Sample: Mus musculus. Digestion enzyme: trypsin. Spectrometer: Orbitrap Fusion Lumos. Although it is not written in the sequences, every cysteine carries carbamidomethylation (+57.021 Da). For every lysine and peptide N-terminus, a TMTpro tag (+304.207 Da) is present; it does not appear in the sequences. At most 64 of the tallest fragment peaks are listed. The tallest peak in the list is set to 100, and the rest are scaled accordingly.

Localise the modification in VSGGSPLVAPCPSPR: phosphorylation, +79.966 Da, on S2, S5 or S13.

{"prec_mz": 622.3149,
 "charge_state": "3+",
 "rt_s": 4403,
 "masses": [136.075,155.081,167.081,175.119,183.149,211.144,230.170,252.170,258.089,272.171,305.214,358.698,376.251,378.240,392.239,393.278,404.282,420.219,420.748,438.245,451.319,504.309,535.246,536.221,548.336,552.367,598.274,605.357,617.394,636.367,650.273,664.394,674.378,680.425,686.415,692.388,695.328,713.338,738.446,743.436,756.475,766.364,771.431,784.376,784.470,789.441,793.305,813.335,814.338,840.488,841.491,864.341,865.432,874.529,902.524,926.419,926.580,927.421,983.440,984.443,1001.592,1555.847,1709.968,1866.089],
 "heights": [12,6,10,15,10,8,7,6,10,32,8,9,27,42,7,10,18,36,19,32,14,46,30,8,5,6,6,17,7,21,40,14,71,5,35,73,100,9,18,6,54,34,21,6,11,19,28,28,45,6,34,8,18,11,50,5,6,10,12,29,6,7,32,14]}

The modification must be on S13, not on S5, to fit b5 at 692.388, y6 at 793.305 and b7 at 902.524. The evidence from b5 at 692.388, y6 at 793.305 and b7 at 902.524 fits S13 and not S2. site: S13 | peptide: VSGGSPLVAPCPS[+79.9663]PR.

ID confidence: 99%
Marked peaks: 175.12 -> y1; 183.15 -> internal PL-CO; 211.14 -> internal PL; 258.09 -> internal PC; 272.17 -> y2; 305.21 -> cleaved tag; 404.28 -> b1; 438.25 -> y4-H3PO4; 536.22 -> y4; 548.34 -> b3; 598.27 -> y5-H3PO4; 605.36 -> b4; 664.39 -> a5; 674.38 -> b5-H2O; 692.39 -> b5; 695.33 -> y6-H3PO4; 766.36 -> y7-H3PO4; 771.43 -> b6-H2O; 789.44 -> b6; 793.31 -> y6; 864.34 -> y7; 865.43 -> y8-H3PO4; 874.53 -> a7; 902.52 -> b7; 1001.59 -> b8